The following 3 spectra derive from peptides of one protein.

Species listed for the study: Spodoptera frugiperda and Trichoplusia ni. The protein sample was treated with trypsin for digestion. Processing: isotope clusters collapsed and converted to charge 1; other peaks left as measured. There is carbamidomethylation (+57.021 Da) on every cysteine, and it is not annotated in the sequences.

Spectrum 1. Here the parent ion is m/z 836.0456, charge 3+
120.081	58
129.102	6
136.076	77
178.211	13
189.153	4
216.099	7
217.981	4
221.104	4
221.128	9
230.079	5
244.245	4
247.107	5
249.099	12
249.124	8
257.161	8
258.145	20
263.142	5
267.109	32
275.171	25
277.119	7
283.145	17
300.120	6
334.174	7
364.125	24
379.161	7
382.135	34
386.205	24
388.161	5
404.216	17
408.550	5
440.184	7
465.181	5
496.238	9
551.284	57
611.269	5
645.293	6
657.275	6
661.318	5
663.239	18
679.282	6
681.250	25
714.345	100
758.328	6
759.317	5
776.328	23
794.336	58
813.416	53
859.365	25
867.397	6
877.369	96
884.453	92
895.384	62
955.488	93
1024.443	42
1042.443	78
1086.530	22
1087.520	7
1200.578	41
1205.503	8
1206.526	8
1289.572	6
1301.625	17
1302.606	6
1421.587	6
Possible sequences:
* EHDPSDITFYTNMAAVYFEQK (0.99)
Peak identities: 120.081 is Imm-F | 129.102 is y1-H2O | 136.076 is Imm-Y | 216.099 is int(TN) | 221.128 is int(TF-CO) | 249.099 is b2-H2O | 249.124 is int(TF) | 257.161 is y2-H2O | 258.145 is y2-NH3 | 263.142 is int(VY) | 267.109 is b2 | 275.171 is y2 | 277.119 is int(FE) | 300.120 is int(DPS) | 334.174 is int(AVY) | 364.125 is b3-H2O | 379.161 is int(YTN) | 382.135 is b3 | 386.205 is y3-H2O | 404.216 is y3 | 440.184 is int(YFE) | 551.284 is y4 | 661.318 is int(PSDITF) | 663.239 is b6-H2O | 681.250 is b6 | 714.345 is y5 | 776.328 is b13^2+ | 794.336 is b7 | 813.416 is y6 | 877.369 is b8-H2O | 884.453 is y7 | 895.384 is b8 | 955.488 is y8 | 1024.443 is b9-H2O | 1042.443 is b9 | 1086.530 is y9 | 1200.578 is y10 | 1205.503 is b10 | 1301.625 is y11

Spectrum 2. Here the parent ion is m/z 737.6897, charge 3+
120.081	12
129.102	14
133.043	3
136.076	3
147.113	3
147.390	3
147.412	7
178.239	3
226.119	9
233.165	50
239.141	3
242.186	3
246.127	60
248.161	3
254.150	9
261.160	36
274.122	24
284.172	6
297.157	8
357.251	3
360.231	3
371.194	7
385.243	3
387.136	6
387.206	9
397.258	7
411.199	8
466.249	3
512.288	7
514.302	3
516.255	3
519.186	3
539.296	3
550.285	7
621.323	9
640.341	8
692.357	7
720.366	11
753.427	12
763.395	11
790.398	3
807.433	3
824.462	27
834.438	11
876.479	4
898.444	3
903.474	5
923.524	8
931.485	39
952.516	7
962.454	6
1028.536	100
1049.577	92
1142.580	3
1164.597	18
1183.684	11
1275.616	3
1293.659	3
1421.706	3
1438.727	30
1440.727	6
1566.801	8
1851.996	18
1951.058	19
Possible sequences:
* CILEQM(ox)QQDPQALQDHLK (0.99)
Peak identities: 129.102 is y1-H2O | 133.043 is a1 | 147.113 is y1 | 242.186 is y2-H2O | 246.127 is a2 | 274.122 is b2 | 297.157 is int(PQA) | 371.194 is int(LEQ) | 387.206 is b3 | 397.258 is y3 | 512.288 is y4 | 516.255 is b4 | 519.186 is int(M(ox)QQD) | 640.341 is y5 | 753.427 is y6 | 807.433 is y7-NH3 | 824.462 is y7 | 952.516 is y8 | 1049.577 is y9 | 1164.597 is y10

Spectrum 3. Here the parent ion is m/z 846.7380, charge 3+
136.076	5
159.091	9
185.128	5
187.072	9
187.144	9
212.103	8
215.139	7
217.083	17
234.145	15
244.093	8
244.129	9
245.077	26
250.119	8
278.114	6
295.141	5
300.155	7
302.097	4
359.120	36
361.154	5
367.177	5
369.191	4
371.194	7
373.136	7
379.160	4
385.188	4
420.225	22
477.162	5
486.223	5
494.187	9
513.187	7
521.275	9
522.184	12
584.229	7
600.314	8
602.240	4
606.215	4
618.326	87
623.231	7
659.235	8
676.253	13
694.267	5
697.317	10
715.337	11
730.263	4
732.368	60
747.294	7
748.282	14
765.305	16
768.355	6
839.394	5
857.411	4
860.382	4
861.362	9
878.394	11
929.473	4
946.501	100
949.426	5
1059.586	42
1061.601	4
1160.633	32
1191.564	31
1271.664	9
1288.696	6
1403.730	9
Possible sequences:
* DENYTAALADADQTITLNPTWSK (0.99)
Peak identities: 136.076 is Imm-Y | 159.091 is Imm-W | 185.128 is int(AL) | 187.072 is int(AD) | 187.144 is int(TI-CO) | 212.103 is int(NP) | 215.139 is int(TI) | 217.083 is a2 | 234.145 is y2 | 244.093 is int(EN) | 244.129 is int(TAA) | 245.077 is b2 | 250.119 is int(NY-CO) | 278.114 is int(NY) | 300.155 is int(LAD) | 302.097 is int(DAD) | 359.120 is b3 | 361.154 is int(NYT-H2O) | 367.177 is int(PTW-H2O) | 371.194 is int(ALAD) | 373.136 is int(ADAD) | 379.160 is int(NYT) | 385.188 is int(PTW) | 420.225 is y3 | 494.187 is a4 | 521.275 is y4 | 522.184 is b4 | 600.314 is y5-H2O | 618.326 is y5 | 623.231 is b5 | 676.253 is b6-H2O | 694.267 is b6 | 715.337 is y6-NH3 | 732.368 is y6 | 747.294 is b7-H2O | 748.282 is b7-NH3 | 765.305 is b7 | 860.382 is b8-H2O | 861.362 is b8-NH3 | 878.394 is b8 | 929.473 is y8-NH3 | 946.501 is y8 | 949.426 is b9 | 1059.586 is y9 | 1160.633 is y10 | 1271.664 is y11-NH3 | 1288.696 is y11 | 1403.730 is y12

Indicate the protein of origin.
Stress-induced-phosphoprotein 1 (LOC113497453, A0A7E5VWU5, Trichoplusia ni).

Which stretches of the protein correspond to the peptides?
DENYTAALADADQTITLNPTWSK (51-73), EHDPSDITFYTNMAAVYFEQK (255-275), CILEQMQQDPQALQDHLK (505-522).

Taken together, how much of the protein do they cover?
In residues: 62 of 542, or 11%.